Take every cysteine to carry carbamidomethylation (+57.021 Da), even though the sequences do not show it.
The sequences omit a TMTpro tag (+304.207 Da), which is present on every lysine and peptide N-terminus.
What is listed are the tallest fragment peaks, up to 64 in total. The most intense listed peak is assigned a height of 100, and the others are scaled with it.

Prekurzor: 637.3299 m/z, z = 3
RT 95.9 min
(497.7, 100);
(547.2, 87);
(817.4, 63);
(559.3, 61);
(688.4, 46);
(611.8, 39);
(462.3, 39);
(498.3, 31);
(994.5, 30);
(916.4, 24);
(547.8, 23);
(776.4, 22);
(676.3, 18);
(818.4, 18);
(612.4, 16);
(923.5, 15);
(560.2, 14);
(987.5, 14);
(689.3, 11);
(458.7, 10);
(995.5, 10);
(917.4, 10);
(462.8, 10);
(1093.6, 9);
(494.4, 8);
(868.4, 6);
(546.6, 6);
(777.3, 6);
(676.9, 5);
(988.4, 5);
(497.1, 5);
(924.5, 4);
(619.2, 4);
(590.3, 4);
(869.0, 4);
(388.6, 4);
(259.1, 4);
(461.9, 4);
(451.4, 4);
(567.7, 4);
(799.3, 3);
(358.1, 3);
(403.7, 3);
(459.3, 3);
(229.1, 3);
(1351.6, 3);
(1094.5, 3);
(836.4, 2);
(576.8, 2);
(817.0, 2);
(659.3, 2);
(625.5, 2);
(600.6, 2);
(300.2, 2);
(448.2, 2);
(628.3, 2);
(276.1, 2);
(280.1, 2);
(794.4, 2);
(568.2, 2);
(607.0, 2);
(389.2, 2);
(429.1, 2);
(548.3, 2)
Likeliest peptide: AVDWFAVEEPWTR (confidence 0.99)
Modifications: only the fixed ones | Molecular formula: C84[13C]7H129N19[15N]2O24 | Monoisotopic mass: 1908.9695 Da | Error: -0.8 ppm | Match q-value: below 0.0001 | Protein: Alpha-N-acetylglucosaminidase (KY5_2214, A0A291Q6K1) | Protein positions: 702-714 | Species: Streptomyces formicae
Matched peaks:
| m/z | ion |
|---|---|
| 462.3 | y3 |
| 559.3 | y4 |
| 688.4 | y5 |
| 817.4 | y6 |
| 916.4 | y7 |
| 458.7 | y7^2 |
| 987.5 | y8 |
| 494.4 | y8^2 |
| 567.7 | y9^2 |
| 590.3 | b3 |
| 776.4 | b4 |
| 923.5 | b5 |
| 994.5 | b6 |
| 497.7 | b6^2 |
| 1093.6 | b7 |
| 547.2 | b7^2 |
| 611.8 | b8^2 |
| 1351.6 | b9 |
| 676.3 | b9^2 |
| 868.4 | b12^2 |
| 259.1 | y2-NH3 |
| 799.3 | y6-H2O |
| 560.2 | y4 13C |
| 689.3 | y5 13C |
| 777.3 | b4 13C |
| 818.4 | y6 13C |
| 917.4 | y7 13C |
| 924.5 | b5 13C |
| 988.4 | y8 13C |
| 995.5 | b6 13C |
| 1094.5 | b7 13C |

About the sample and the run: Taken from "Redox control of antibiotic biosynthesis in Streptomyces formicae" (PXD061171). The sample under study is from Streptomyces formicae. The sample: material: whole-cell biomass; medium: SFM agar; time: 5 days growth. The proteins had been digested by trypsin. Instrument used: Orbitrap Eclipse. Fragmentation used: CID. Fragment m/z values are accurate only to about 0.5.